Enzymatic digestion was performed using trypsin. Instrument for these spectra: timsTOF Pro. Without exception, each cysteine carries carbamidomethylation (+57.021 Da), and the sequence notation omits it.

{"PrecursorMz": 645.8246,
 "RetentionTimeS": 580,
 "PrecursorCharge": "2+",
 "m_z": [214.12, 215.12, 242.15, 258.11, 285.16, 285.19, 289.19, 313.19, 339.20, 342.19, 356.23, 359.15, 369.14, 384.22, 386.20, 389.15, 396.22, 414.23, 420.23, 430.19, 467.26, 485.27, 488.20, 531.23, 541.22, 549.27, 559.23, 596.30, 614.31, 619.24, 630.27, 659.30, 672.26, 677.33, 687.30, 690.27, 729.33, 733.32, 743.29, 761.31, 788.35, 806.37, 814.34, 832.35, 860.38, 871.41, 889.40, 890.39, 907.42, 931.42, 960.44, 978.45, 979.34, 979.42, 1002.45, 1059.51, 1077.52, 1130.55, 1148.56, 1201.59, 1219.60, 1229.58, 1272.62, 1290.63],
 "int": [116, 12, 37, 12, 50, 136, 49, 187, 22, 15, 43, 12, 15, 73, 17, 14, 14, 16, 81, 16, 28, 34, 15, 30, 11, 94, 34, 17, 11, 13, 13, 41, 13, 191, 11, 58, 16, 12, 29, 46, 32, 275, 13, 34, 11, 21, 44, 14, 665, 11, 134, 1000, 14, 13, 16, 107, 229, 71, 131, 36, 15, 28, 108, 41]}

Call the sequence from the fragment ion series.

Precursor (2+) at m/z 645.8246: neutral mass 1289.635 Da.

y ions: C-terminus first, starting mass water plus a proton (19.018):
y 289.19: +270.17 = residues left unassigned
y 420.23: +131.04 = M
y 549.27: +129.04 = E
y 677.33: +128.06 = Q
y 806.37: +129.04 = E
y 907.42: +101.05 = T
y 978.45: +71.03 = A
y 1077.52: +99.07 = V
y 1148.56: +71.04 = A
y 1219.60: +71.04 = A
Whole peptide (MH+) minus the last y ion: 71.04 = A

b series, N-terminal residue first, counted from a proton (1.007):
b 214.12: +213.11 = a gap, perhaps G + R, or N + V
b 313.19: +99.07 = V
b 384.22: +71.03 = A
b 485.27: +101.05 = T
b 614.31: +129.04 = E
b 871.41: +257.10 = a gap, perhaps A + W, or C(+57.02) + P, or E + Q
b 1002.45: +131.04 = M
Gap from the last b ion to MH+ - H2O: 270.18 = residues left unassigned

Reading, N- to C-terminus: AAAVATEQEM<270.17> (unresolved stretches are given as masses).

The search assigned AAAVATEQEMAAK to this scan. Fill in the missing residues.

AAK weighs 270.169, for the gap of 270.17.
Peptide mass: 1289.629 Da (calculated).

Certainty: 90%
Peak identities:
b3 214.12
int AAV 242.15
int EQ 258.11
a4 285.19
y3 289.19
b4 313.19
a5 356.23
int TEQ 359.15
b5 384.22
int QEM 389.15
y4 420.23
int ATEQ 430.19
b6-H2O 467.26
b6 485.27
int TEQE 488.20
y5 549.27
b7-H2O 596.30
b7 614.31
y6 677.33
y7 806.37
b9 871.41
y8-H2O 889.40
y8-NH3 890.39
y8 907.42
y9-H2O 960.44
y9 978.45
b10 1002.45
y10-H2O 1059.51
y10 1077.52
y11-H2O 1130.55
y11 1148.56
y12-H2O 1201.59
y12 1219.60
p 1290.63